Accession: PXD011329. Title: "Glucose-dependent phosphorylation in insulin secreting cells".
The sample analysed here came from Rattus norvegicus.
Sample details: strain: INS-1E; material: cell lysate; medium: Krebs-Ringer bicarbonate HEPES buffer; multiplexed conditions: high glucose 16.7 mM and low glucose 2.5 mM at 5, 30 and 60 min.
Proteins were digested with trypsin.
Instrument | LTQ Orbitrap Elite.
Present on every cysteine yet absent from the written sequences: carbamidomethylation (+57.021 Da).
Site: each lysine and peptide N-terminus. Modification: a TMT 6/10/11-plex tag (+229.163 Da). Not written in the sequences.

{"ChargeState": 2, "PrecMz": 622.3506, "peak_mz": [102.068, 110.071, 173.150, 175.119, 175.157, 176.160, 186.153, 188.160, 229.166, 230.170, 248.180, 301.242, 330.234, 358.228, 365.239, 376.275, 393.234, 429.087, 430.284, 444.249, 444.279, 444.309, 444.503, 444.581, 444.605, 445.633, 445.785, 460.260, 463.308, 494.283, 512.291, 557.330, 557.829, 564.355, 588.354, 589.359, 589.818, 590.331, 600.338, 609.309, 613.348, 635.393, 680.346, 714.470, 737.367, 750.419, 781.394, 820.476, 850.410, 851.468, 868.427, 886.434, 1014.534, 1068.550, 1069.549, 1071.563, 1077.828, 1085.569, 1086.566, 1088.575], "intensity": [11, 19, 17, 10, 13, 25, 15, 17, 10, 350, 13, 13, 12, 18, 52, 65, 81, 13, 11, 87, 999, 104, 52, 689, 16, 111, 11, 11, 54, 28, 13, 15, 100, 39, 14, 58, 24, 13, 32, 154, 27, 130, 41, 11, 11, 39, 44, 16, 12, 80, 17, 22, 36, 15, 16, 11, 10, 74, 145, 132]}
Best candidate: YTDATSK
Chance of being right: 0.99
Elemental formula: C49[13C]8H92N10[15N]2O18
Calculated monoisotopic mass: 1242.6862 Da
Precursor error: +0.4 ppm
Bonds covered: 6 of 6
Taxon: Rattus norvegicus
Neutral mass: 1242.687 Da
Order not fixed by the main ion series: none
Marked peaks:
| m/z | ion |
|---|---|
| 230.170 | tag ion |
| 365.239 | a1 |
| 376.275 | y1 |
| 393.234 | b1 |
| 463.308 | y2 |
| 494.283 | b2 |
| 564.355 | y3 |
| 609.309 | b3 |
| 613.348 | p-H2O++ |
| 635.393 | y4 |
| 680.346 | b4 |
| 750.419 | y5 |
| 781.394 | b5 |
| 850.410 | b6-H2O |
| 851.468 | y6 |
| 868.427 | b6 |